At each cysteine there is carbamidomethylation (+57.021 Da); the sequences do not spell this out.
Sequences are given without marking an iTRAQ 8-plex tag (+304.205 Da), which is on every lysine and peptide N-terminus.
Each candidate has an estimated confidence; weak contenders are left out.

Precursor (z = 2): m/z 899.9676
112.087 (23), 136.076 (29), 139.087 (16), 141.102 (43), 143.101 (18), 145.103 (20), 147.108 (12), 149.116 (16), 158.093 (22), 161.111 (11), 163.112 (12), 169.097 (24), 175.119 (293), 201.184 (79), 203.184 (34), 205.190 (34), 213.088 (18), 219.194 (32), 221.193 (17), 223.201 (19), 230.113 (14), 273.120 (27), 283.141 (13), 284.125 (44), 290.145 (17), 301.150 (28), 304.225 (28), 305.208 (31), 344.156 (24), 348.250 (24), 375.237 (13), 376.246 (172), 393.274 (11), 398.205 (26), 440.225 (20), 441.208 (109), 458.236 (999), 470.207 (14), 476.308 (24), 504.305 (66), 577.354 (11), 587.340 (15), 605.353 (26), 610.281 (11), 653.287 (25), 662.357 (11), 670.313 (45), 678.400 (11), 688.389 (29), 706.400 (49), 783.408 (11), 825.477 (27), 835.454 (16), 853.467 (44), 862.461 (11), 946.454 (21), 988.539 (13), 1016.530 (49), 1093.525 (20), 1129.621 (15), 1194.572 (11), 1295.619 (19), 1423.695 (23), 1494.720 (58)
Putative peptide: AQTTFYLPDPADR, probability 99%
PTMs: only the fixed ones | Elemental formula: C74[13C]7H123N20[15N]O25 | Calculated mass: 1797.9204 Da | Precursor mass error: +0.1 ppm | Bond coverage: 10 of 12 | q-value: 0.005 | Protein's organism: Phaeodactylum tricornutum | Cleavage: one end was not made by the enzyme
Labelled peaks:
112.087 23 Imm-R-NH3
136.076 29 Imm-Y
139.087 16 ?
141.102 43 int. PA-CO
143.101 18 ?
145.103 20 ?
147.108 12 ?
149.116 16 ?
158.093 22 y1-NH3
161.111 11 ?
163.112 12 ?
169.097 24 int. PA
175.119 293 y1
201.184 79 ?
203.184 34 ?
205.190 34 ?
213.088 18 int. PD
219.194 32 ?
221.193 17 ?
223.201 19 ?
230.113 14 int. QT
273.120 27 y2-NH3
283.141 13 ?
284.125 44 int. DPA
290.145 17 y2
301.150 28 ?
304.225 28 ?
305.208 31 ?
344.156 24 y3-NH3
348.250 24 a1
375.237 13 ?
376.246 172 b1
393.274 11 ?
398.205 26 ?
440.225 20 y4-H2O
441.208 109 y4-NH3
458.236 999 y4
470.207 14 ?
476.308 24 a2
504.305 66 b2
577.354 11 a3
587.340 15 b3-H2O
605.353 26 b3
610.281 11 ?
653.287 25 y6-NH3
662.357 11 ?
670.313 45 y6
678.400 11 ?
688.389 29 b4-H2O
706.400 49 b4
783.408 11 ?
825.477 27 a5
835.454 16 b5-H2O
853.467 44 b5
862.461 11 ?
946.454 21 y8
988.539 13 a6
1016.530 49 b6
1093.525 20 y9
1129.621 15 b7
1194.572 11 y10
1295.619 19 y11
1423.695 23 ?
1494.720 58 ?

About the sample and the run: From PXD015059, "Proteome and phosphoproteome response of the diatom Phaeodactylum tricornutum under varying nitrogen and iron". Sample source (organism): Phaeodactylum tricornutum. Experimental condition: material: cells. enzyme=trypsin. Instrument = LTQ Orbitrap Velos.